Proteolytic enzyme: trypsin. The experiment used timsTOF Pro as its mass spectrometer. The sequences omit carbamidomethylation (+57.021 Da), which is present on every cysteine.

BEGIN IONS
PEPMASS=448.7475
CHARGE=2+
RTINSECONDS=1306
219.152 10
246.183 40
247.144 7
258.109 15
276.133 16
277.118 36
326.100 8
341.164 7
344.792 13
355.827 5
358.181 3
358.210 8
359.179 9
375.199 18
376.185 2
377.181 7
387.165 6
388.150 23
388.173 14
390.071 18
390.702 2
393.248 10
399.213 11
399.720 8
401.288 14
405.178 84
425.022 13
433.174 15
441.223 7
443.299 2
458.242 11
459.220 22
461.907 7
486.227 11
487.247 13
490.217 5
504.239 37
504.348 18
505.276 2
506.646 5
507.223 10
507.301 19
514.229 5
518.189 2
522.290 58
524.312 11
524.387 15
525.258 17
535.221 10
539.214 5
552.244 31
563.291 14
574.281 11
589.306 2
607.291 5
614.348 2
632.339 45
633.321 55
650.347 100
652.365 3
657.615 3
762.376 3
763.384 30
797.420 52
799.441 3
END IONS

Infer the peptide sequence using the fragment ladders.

Precursor m/z 448.7475 at 2+ works out to 895.480 Da neutral mass.

y series, C-terminal end first, starting from the mass of water plus a proton (19.018):
y2 246.183: +227.165 = possibly K + V
y3 393.248: +147.065 = F
y4 522.290: +129.042 = E
y5 650.347: +128.057 = Q
y6 797.420: +147.073 = F
Step from the last y ion to MH+: 99.07 = V

b ladder as read from the N-terminus, with a proton (1.007) as the base:
b2 247.144: +246.137 = possibly F + V
b3 375.199: +128.055 = Q
b4 504.239: +129.040 = E
Taking water and the last b ion from MH+ leaves 374.24 = a gap that this step does not resolve

Combined: VFQEF[227.165 Da]. These steps give only the mass of each gap.

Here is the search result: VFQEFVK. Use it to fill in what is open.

227.165: VK, 227.163 by calculation
The peptide's calculated mass is 895.480 Da.

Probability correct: 95%
Assigned peaks: 246.183 -> y2, 393.248 -> y3, 522.290 -> y4, 650.347 -> y5, 797.420 -> y6, 399.213 -> y6²⁺, 247.144 -> b2, 375.199 -> b3, 504.239 -> b4, 632.339 -> y5-H2O, 633.321 -> y5-NH3, 390.702 -> y6-NH3²⁺, 358.181 -> b3-NH3, 486.227 -> b4-H2O, 219.152 -> a2, 258.109 -> int QE, 276.133 -> int FQ, 277.118 -> int EF, 376.185 -> int EFV, 387.165 -> int FQE-H2O, 405.178 -> int FQE, 552.244 -> int FQEF